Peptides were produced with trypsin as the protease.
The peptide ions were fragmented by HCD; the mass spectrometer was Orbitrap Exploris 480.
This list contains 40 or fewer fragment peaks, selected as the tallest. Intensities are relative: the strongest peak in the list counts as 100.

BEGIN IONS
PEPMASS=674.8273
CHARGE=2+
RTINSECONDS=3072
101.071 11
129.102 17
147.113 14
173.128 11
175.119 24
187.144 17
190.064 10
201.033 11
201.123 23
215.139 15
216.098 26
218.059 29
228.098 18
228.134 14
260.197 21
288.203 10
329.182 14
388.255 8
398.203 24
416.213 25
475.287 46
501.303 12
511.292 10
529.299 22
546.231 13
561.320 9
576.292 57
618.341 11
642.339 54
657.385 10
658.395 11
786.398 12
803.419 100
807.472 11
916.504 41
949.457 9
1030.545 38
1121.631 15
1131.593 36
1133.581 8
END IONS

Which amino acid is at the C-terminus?
Arginine, symbol R.

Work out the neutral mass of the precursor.
Computed: 1347.640 Da. Method: (m/z − 1.00728) × 2.

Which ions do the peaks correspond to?
175.119 [y1 +R] | 288.203 [y2 +L] | 576.292 [y4 +C[Carbamidomethyl]Q] | 803.419 [y6 +QV] | 916.504 [y7 +L] | 1030.545 [y8 +N] | 1131.593 [y9 +T] | 218.059 [b2 +GC[Carbamidomethyl]] | 546.231 [b5 +TNL] | 786.398 [y6-NH3] | 190.064 [a2] | 216.098 [internal TN] | 228.134 [internal NL] | 329.182 [internal TNL] | 101.071 [Imm-Q]

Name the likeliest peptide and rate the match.
* GC[Carbamidomethyl]TNLQVC[Carbamidomethyl]QLR	99%

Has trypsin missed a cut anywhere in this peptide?
None.